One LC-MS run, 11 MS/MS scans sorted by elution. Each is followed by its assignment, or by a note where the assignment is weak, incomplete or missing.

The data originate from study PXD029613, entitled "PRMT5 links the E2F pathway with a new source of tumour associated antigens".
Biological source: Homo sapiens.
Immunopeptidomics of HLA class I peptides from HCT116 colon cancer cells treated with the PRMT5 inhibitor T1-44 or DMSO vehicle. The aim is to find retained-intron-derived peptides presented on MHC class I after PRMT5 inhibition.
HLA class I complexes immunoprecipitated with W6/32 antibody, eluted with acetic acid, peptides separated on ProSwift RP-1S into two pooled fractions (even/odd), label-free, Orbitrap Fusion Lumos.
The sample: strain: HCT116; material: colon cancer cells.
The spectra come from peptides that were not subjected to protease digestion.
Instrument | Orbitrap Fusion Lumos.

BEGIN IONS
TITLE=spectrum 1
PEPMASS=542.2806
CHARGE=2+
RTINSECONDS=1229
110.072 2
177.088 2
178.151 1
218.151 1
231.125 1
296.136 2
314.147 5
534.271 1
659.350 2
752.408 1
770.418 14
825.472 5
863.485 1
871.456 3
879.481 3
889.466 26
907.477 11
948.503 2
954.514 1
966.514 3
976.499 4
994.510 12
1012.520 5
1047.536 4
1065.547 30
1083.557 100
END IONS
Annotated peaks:
110.072 immonium H
177.088 y2+
296.136 y3-H2O+
314.147 y3+
752.408 b6-H2O+
770.418 b6+
825.472 y7+
879.481 a7+
889.466 b7-H2O+
907.477 b7+
954.514 y8+
966.514 a8+
976.499 b8-H2O+
994.510 b8+
1083.557 precursor+
Best hit: EELRNKHSA
Assignment confidence: 99%
Next best: -
Molecular formula: C44H74N16O16
Calculated monoisotopic mass: 1082.5469 Da
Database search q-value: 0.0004
From protein: NADH-cytochrome b5 reductase 3 (CYB5R3, P00387)

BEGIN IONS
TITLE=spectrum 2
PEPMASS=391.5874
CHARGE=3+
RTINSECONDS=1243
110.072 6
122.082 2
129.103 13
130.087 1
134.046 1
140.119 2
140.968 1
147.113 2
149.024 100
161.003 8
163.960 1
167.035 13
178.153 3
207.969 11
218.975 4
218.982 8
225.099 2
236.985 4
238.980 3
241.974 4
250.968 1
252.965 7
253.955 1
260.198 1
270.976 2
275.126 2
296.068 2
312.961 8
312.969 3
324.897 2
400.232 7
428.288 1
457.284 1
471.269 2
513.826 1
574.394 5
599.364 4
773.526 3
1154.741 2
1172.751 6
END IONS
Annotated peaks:
129.103 y1-H2O+
130.087 y1-NH3+
147.113 y1+
260.198 y2+
400.232 b3+
457.284 b8++
471.269 b4+
513.826 b9++
574.394 y5+
599.364 b5+
773.526 y7+
1172.751 precursor+
Best hit: RKDAKSVKIK
Assignment confidence: 90%
Next best: -
Molecular formula: C51H97N17O14
Calculated monoisotopic mass: 1171.7401 Da
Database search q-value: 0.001
From protein: Large ribosomal subunit protein eL38 (RPL38, P63173)

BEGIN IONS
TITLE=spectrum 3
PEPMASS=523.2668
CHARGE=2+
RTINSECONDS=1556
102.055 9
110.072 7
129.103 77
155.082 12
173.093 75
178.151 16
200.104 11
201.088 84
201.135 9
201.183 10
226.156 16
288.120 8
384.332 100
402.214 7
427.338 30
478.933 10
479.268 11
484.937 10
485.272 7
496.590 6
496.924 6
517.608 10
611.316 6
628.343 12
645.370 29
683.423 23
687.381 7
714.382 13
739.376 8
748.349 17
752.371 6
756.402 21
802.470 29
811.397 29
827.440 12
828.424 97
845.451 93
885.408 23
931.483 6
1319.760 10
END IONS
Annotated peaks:
102.055 immonium E
173.093 a2+
200.104 y2-H2O+
201.088 b2+
288.120 b3+
687.381 y6+
714.382 b7+
811.397 b8-NH3+
827.440 y8-H2O+
828.424 b8+
845.451 y8+
Best hit: AESAKLNNQA
Assignment confidence: 99%
Next best: -
Molecular formula: C42H72N14O17
Calculated monoisotopic mass: 1044.5200 Da
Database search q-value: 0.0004
From protein: DNA topoisomerase 2-alpha (TOP2A, P11388)

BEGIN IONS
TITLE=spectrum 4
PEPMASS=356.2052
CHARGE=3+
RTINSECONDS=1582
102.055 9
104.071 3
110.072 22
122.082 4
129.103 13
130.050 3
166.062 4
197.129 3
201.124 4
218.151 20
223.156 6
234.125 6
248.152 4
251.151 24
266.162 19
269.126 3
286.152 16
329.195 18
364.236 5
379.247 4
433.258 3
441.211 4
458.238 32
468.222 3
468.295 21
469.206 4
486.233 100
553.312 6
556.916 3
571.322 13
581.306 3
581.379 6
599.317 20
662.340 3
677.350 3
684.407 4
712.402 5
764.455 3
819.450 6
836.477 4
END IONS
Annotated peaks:
102.055 immonium E
110.072 immonium H
201.124 y2-NH3+
218.151 y2+
223.156 LH-CO internal
251.151 LH internal
266.162 HK internal
269.126 b2-NH3+
286.152 b2+
329.195 a3+
364.236 ILH internal
379.247 LHK internal
458.238 a4+
468.222 b4-H2O+
468.295 y4+
469.206 b4-NH3+
486.233 b4+
571.322 a5+
581.306 b5-H2O+
581.379 y5+
599.317 b5+
684.407 a6+
712.402 b6+
Best hit: REAEILHKA
Assignment confidence: 99%
Next best: -
Molecular formula: C46H79N15O14
Calculated monoisotopic mass: 1065.5931 Da
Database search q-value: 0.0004
From protein: Receptor-interacting serine/threonine-protein kinase 2 (RIPK2, O43353)

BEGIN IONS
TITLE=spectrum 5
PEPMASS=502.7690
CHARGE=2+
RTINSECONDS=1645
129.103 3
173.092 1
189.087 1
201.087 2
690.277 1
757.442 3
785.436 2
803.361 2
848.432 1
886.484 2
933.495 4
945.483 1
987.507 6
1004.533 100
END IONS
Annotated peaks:
848.432 y8+
1004.533 precursor+
Best hit: REMIARSAA
Assignment confidence: 60%
Next best: none of these (40%)

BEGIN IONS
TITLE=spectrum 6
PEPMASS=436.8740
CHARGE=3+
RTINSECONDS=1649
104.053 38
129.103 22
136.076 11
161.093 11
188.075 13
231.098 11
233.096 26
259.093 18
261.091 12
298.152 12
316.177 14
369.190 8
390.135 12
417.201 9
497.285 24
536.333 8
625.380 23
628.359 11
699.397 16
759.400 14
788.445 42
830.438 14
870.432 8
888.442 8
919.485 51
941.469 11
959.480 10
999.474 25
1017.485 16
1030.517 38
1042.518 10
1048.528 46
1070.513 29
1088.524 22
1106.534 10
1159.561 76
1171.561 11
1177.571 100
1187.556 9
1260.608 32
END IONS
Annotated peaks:
104.053 immonium M
136.076 immonium Y
161.093 y2+
231.098 EE-CO internal
233.096 a2+
259.093 EE internal
261.091 b2+
298.152 y3+
369.190 y4+
390.135 b3+
497.285 y5+
625.380 y6+
788.445 y7+
919.485 y8+
1030.517 y9-H2O+
1048.528 y9+
1159.561 y10-H2O+
1177.571 y10+
Best hit: MEEMYKKAHAA
Assignment confidence: 99%
Next best: -
Molecular formula: C56H89N15O17S2
Calculated monoisotopic mass: 1307.6002 Da
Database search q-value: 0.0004
From protein: Large ribosomal subunit protein uL18 (RPL5, P46777)

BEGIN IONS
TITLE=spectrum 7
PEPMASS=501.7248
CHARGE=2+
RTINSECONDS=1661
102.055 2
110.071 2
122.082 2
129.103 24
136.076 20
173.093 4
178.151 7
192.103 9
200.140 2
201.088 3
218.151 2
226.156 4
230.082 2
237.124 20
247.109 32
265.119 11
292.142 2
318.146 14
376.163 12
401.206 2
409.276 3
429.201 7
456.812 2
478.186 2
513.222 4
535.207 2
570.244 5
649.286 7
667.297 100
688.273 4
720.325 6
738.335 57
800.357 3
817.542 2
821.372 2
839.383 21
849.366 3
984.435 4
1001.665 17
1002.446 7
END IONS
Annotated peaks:
110.071 immonium H
136.076 immonium Y
173.093 TA internal
237.124 a2+
247.109 b2-H2O+
265.119 b2+
292.142 PGH internal
318.146 b3-H2O+
376.163 y3+
429.201 PGHH internal
513.222 y4+
570.244 y5+
667.297 y6+
738.335 y7+
821.372 b8+
839.383 y8+
1002.446 precursor+
Best hit: YTAPGHHGY
Assignment confidence: 99%
Next best: -
Molecular formula: C46H59N13O13
Calculated monoisotopic mass: 1001.4355 Da
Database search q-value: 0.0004
From protein: Histone acetyltransferase KAT6B (KAT6B, Q8WYB5)

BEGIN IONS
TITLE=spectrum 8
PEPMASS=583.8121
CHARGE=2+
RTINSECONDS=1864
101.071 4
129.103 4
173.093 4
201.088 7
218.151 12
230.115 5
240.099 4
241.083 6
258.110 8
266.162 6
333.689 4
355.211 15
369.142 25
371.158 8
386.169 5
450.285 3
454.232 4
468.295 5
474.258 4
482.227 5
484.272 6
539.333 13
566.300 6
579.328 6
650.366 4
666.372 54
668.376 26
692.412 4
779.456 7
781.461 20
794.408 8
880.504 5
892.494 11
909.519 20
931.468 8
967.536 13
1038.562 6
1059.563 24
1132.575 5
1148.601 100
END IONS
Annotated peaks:
101.071 a1+
218.151 y2+
230.115 a2+
240.099 b2-H2O+
241.083 b2-NH3+
258.110 b2+
266.162 HK internal
355.211 y3+
369.142 b3-NH3+
386.169 b3+
450.285 y4-H2O+
468.295 y4+
482.227 b4-NH3+
539.333 y5+
650.366 y6-H2O+
668.376 y6+
781.461 y7+
794.408 b7-H2O+
892.494 y8-NH3+
909.519 y8+
931.468 b8-H2O+
1038.562 y9+
1059.563 b9-H2O+
Best hit: QEQIEAIHKA
Assignment confidence: 99%
Next best: -
Molecular formula: C50H83N15O17
Calculated monoisotopic mass: 1165.6091 Da
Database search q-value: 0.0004
From protein: Splicing factor 3A subunit 1 (SF3A1, Q15459)
Probable second peptide in the scan: AESTLPGRHTV (2+, m/z 584.31): b2+ 201.088, y6+ 666.372, y7+ 779.456, y8+ 880.504, y9+ 967.536

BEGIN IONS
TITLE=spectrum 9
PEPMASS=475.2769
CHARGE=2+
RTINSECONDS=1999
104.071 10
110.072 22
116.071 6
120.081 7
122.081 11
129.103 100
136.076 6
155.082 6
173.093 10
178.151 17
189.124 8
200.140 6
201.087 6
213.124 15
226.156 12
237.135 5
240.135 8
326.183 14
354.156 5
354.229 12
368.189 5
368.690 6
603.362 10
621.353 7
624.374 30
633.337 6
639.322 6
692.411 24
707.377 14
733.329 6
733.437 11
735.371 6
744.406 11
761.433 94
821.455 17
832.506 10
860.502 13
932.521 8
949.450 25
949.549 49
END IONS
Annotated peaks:
110.072 immonium H
189.124 y2+
240.135 b2-H2O+
326.183 y3+
624.374 b6+
692.411 y7+
733.437 a7+
744.406 b7-NH3+
761.433 b7+
821.455 y8+
832.506 a8+
860.502 b8+
949.549 precursor+
Best hit: KEGPLVHVA
Assignment confidence: 99%
Next best: -
Molecular formula: C43H72N12O12
Calculated monoisotopic mass: 948.5393 Da
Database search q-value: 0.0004

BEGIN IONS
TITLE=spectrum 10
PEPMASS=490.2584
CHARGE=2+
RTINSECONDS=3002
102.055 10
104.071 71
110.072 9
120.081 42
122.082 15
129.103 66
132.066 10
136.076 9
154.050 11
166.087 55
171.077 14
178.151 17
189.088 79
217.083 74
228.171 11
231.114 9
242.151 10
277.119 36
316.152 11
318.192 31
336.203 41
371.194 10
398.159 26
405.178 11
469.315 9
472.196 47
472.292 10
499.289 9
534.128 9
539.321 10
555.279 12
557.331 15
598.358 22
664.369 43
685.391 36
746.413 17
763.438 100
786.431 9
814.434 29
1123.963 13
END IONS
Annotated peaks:
102.055 immonium E
120.081 immonium F
166.087 y1+
189.088 a2+
217.083 b2+
228.171 VK internal
242.151 IQ internal
277.119 y2-H2O+
316.152 b3+
371.194 IQE internal
405.178 y3-H2O+
469.315 VKIQ internal
499.289 KIQE internal
539.321 b5-H2O+
557.331 b5+
664.369 y5+
685.391 b6+
746.413 y6-NH3+
763.438 y6+
814.434 b7+
Best hit: SEVKIQEF
Assignment confidence: 99%
Next best: -
Molecular formula: C44H70N10O15
Calculated monoisotopic mass: 978.5022 Da
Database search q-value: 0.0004
From protein: Ubiquitin-like modifier-activating enzyme 6 (UBA6, A0AVT1)

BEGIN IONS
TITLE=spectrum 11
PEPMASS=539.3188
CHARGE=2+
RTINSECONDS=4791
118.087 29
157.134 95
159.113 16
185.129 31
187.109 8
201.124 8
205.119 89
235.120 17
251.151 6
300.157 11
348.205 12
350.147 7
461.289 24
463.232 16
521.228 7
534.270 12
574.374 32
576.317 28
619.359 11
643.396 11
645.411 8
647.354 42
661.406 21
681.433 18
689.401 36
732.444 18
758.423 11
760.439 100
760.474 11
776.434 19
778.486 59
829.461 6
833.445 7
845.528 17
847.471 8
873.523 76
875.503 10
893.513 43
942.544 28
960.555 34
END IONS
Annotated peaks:
118.087 y1+
157.134 a2+
185.129 b2+
187.109 y2-H2O+
201.124 LS internal
205.119 y2+
235.120 PH internal
251.151 HL internal
300.157 b3+
348.205 PHL internal
350.147 DPH internal
461.289 PHLL internal
463.232 IDPH internal
534.270 b5+
574.374 PHLLL internal
619.359 a6+
647.354 b6+
661.406 PHLLLS internal
681.433 y6+
732.444 a7+
760.439 b7+
760.474 y7-H2O+
778.486 y7+
845.528 a8+
873.523 b8+
875.503 y8-H2O+
893.513 y8+
942.544 b9-H2O+
960.555 b9+
Best hit: AIDPHLLLSV
Assignment confidence: 99%
Next best: -
Molecular formula: C50H84N12O14
Calculated monoisotopic mass: 1076.6230 Da
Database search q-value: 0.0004
From protein: Sister chromatid cohesion protein PDS5 homolog A (PDS5A, Q29RF7)